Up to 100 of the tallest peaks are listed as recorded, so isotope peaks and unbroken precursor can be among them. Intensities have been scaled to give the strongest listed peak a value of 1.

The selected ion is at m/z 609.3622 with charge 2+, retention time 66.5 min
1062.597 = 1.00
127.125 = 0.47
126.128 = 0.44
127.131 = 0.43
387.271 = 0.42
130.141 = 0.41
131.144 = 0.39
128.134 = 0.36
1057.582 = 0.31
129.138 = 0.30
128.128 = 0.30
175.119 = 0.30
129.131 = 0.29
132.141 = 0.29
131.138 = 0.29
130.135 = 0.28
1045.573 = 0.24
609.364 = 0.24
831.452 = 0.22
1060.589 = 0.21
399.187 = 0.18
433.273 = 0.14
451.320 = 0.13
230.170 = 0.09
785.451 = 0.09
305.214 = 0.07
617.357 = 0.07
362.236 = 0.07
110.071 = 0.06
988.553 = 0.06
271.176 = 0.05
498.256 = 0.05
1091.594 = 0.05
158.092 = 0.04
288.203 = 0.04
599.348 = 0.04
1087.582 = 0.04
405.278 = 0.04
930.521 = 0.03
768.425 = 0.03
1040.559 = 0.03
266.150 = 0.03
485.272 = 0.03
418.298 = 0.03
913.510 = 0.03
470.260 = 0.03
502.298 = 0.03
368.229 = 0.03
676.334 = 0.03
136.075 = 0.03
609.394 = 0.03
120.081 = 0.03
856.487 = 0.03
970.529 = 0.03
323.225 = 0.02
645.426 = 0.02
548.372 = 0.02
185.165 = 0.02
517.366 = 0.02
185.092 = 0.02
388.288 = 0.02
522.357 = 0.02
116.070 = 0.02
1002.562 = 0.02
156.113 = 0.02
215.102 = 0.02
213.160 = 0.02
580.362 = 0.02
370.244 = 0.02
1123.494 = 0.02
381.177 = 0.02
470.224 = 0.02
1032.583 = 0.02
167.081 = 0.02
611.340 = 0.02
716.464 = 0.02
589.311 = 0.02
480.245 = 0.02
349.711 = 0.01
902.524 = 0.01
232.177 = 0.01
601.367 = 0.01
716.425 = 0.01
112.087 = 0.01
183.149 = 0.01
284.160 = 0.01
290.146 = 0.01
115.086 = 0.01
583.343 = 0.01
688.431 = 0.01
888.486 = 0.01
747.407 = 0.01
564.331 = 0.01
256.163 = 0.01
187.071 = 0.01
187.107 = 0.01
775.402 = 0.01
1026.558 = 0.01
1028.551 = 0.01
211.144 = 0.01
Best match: [TMTpro]-GAPSVDVLR, 99%
Modified residues: a TMTpro tag on the N-terminus
Matched intensity: 68%
Backbone bonds with an ion: 7 of 8
Protein match: Collagen alpha-2(XI) chain (Col11a2, Q64739)
Position in protein: 28-36
Organism: Mus musculus
Termini: one end was not made by the enzyme
Order not fixed by the main ion series: P3-S4
Fragment ions:
175.119	y1
288.203	y2
387.271	y3
502.298	y4
601.367	y5
785.451	y7
856.487	y8
362.236	b1
433.273	b2
617.357	b4
716.425	b5
831.452	b6
930.521	b7
158.092	y1-17
271.176	y2-17
370.244	y3-17
485.272	y4-17
768.425	y7-17
599.348	b4-18
405.278	a2
688.431	a5
902.524	a7
609.364	parent(2+)
266.150	internal-PSV-18
284.160	internal-PSV
399.187	internal-PSVD
498.256	internal-PSVDV
611.340	internal-PSVDVL
112.087	immonium R-17
305.214	cleaved tag
126.128	tag reporter
127.125	tag reporter
127.131	tag reporter
128.128	tag reporter
128.134	tag reporter
129.131	tag reporter
129.138	tag reporter
130.135	tag reporter
130.141	tag reporter
131.138	tag reporter
131.144	tag reporter
132.141	tag reporter

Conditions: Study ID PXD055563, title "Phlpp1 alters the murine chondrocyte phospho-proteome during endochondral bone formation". Sample from Mus musculus. Recorded for this sample: material: chondrocytes; extract: total protein (unenriched); fraction: 01. Protein digestion was performed with trypsin. Note that the instrument was Orbitrap Fusion Lumos.